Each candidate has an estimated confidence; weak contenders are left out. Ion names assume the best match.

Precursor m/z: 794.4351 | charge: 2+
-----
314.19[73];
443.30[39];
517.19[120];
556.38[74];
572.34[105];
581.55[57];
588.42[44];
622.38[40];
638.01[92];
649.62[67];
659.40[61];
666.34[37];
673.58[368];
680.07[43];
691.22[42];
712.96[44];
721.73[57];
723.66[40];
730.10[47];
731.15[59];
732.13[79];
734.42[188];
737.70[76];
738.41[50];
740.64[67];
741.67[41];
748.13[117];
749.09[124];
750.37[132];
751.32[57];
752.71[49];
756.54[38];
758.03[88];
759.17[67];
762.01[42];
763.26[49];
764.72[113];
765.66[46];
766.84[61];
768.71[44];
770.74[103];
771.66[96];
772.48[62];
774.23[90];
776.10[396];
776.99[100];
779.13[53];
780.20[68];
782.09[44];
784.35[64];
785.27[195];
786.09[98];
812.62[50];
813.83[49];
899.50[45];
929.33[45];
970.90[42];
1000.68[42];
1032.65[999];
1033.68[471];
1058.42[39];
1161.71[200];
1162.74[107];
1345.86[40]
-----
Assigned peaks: 588.42 (y5); 659.40 (y6); 1032.65 (y9); 517.19 (y9^2); 1161.71 (y10); 581.55 (y10^2); 638.01 (y11^2); 1345.86 (y12); 673.58 (y12^2); 314.19 (b3); 556.38 (b5); 1000.68 (b9); 572.34 (y10-H2O^2); 785.27 (prec-H2O^2); 1033.68 (y9 M+1); 1162.74 (y10 M+1)
First choice: LEALEPFEAAEIKK
ID confidence: near certain, 99%
Not ruled out: none close
Chemical formula: C73H118N16O23; Theoretical neutral mass: 1586.8556 Da; Share of listed intensity explained: 47%; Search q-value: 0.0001; Protein match: Glutamate--tRNA ligase (gltX, P67021); Location: 418-431; Protein's organism: Staphylococcus aureus; Order not shown by the fragments: L1-E2, P6-E8, A10-K14

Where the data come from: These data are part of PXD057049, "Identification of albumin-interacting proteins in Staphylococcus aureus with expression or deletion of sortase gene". This one is from Staphylococcus aureus. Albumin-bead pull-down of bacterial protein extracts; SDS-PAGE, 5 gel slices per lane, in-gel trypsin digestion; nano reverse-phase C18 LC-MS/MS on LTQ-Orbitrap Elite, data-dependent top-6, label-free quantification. Sample conditions: genotype: wild type; treatment: albumin bait; extract: albumin pull-down. For digestion, trypsin was used. Precursors were fragmented using CID; instrument: LTQ Orbitrap Elite. Low-resolution MS/MS; allow 0.5 m/z on fragment masses.